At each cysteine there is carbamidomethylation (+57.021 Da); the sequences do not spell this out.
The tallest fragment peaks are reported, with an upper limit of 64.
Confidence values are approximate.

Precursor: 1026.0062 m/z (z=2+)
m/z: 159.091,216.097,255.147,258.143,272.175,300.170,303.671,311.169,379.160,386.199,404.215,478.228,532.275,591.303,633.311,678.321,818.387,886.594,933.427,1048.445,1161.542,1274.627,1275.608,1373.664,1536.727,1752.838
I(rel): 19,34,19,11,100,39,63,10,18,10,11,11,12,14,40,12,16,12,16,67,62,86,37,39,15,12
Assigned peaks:
- 159.09: imm W
- 216.10: internal-SQ
- 258.14: y2-NH3
- 272.18: a2
- 300.17: b2
- 379.16: internal-SQY
- 386.20: y3-H2O
- 404.22: y3
- 478.23: internal-SQYV
- 532.28: y4
- 633.31: y5
- 678.32: b5
- 818.39: y7
- 933.43: y8
- 1048.45: y9
- 1161.54: y10
- 1274.63: y11
- 1373.66: y12
- 1536.73: y13
Possible sequences:
#1 WISQYVLLDDNATQEQK | 99%
Chemical formula: C91H139N23O31; Error: -1.4 ppm; Explained intensity: 79%; Backbone bonds with an ion: 11 of 16; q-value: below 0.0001; Stretches of unproven order: W1-I2, S3-Q4, N11-A12, E15-K17

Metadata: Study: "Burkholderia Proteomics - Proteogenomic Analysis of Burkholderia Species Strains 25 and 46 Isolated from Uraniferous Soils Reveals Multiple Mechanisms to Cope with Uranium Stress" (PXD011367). Taxonomy: Burkholderia sp. H5.7(2011). Recorded for this sample: strain: SRS-46; genome: SAMN08567954; material: cells; treatment: untreated (no uranium); dose: 0 µM uranium; time: 1 day; medium: 4 M medium with 0.04% yeast extract. Enzyme used for proteolysis: trypsin. Spectra from Q Exactive.